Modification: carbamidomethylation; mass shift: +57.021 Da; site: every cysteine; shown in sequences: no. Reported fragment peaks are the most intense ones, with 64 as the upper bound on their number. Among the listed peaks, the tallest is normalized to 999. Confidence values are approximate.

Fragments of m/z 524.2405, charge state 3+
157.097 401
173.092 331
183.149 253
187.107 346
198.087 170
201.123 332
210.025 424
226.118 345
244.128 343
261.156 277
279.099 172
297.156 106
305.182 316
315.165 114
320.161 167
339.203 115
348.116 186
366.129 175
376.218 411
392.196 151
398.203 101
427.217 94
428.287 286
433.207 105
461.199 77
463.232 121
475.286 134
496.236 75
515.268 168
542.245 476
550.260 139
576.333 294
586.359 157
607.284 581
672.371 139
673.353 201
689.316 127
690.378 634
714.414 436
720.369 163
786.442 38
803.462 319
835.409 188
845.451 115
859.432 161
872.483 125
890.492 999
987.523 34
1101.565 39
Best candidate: YDSLQDELGSAMNK (confidence 99%)
Modified residues: none; Chemical formula: C65H103N17O26S; Mass error: +1.0 ppm; Intensity explained: 15%; Bonds covered: 7 of 13; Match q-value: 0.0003; Source protein: Leucine-rich repeat-containing protein DDB_G0290503 isoform X1 (LOC106569441, A0ABM3CUI0); Position in protein: 1420-1433; Order not shown by the fragments: Y1-D2, L4-E7, L8-G9, N13-K14
Assigned peaks:
m/z 244.128: y2-NH3
m/z 261.156: y2
m/z 279.099: b2
m/z 348.116: b3-H2O
m/z 366.129: b3
m/z 392.196: y3
m/z 461.199: b4-H2O
m/z 463.232: y4
m/z 550.260: y5
m/z 720.369: y7

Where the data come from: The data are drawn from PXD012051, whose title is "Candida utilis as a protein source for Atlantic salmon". The sample derives from Salmo salar. Atlantic salmon were fed a fishmeal control diet or diets with soybean meal and/or Candida utilis yeast to study distal intestine responses and plasma proteome changes. Plasma from four fish per diet (fishmeal, soybean meal, soybean meal plus 200 g/kg C. utilis, fishmeal plus 200 g/kg C. utilis) was sampled after 30 days of feeding and analysed by label-free proteomics. Proteolysis was carried out with trypsin. Instrument of acquisition: Q Exactive.